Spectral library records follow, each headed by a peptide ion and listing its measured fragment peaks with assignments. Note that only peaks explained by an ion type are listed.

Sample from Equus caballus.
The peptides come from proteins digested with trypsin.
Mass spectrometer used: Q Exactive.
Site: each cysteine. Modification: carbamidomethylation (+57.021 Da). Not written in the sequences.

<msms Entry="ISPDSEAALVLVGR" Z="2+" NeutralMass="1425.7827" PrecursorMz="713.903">
<mz_array>102.056 112.087 157.098 173.129 175.120 185.093 201.124 203.067 213.088 232.141 270.109 272.125 282.109 288.120 300.120 331.210 429.164 444.295 500.201 543.364 571.238 613.841 656.447 727.485 798.522 927.564 1014.597 1129.624 1226.679</mz_array>
<intensity_array>98 60 129 367 260 527 241 57 999 264 56 129 208 169 606 145 262 445 176 604 169 129 537 853 767 330 790 604 308</intensity_array>
<label>"imm(E)" "imm(R-NH3)" "int VG" "a2+" "y1+" "int SP" "b2+" "int DS" "int PD" "y2+" "int SEA-H2O" "int EAA" "int SPD-H2O" "int SEA" "int SPD" "y3+" "int PDSE" "y4+" "int PDSEA" "y5+" "int PDSEAA" "y12++" "y6+" "y7+" "y8+" "y9+" "y10+" "y11+" "y12+"</label>
</msms>
Chance of being right: 99%